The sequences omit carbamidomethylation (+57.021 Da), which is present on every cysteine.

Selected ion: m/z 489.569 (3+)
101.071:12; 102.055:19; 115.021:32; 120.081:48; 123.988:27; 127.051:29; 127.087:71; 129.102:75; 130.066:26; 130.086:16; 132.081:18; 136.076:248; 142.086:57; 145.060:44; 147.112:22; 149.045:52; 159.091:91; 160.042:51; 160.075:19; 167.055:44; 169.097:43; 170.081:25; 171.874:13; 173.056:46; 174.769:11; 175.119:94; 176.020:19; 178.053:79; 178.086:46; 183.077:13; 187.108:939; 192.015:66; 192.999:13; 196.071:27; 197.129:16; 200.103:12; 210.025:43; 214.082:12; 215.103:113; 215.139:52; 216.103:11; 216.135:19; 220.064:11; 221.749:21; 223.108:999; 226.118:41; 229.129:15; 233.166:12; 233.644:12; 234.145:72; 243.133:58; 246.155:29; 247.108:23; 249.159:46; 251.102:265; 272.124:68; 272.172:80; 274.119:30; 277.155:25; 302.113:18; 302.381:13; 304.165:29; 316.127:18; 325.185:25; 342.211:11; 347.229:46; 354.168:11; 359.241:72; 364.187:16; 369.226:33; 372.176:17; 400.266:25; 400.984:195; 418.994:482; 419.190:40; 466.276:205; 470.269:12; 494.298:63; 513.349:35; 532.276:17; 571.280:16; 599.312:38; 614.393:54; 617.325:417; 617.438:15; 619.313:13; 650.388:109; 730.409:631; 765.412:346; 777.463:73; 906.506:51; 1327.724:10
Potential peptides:
#1 DGSDWEYTLKPR: 90%
Chemical formula: C65H95N17O22
Calculated mass: 1465.6838 Da
Backbone bonds with an ion: 8 of 11
Measured neutral mass: 1465.685 Da
Ion assignments:
| m/z | ion |
|---|---|
| 175.119 | y1 |
| 272.172 | y2 |
| 400.266 | y3 |
| 513.349 | y4 |
| 614.393 | y5 |
| 777.463 | y6 |
| 906.506 | y7 |
| 173.056 | b2 |
| 145.060 | a2 |
| 102.055 | imm. E |
| 136.076 | imm. Y |
| 159.091 | imm. W |

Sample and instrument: Protein cleavage by trypsin. MS/MS acquired on Orbitrap Fusion. Processing: isotope clusters collapsed and converted to charge 1; other peaks left as measured.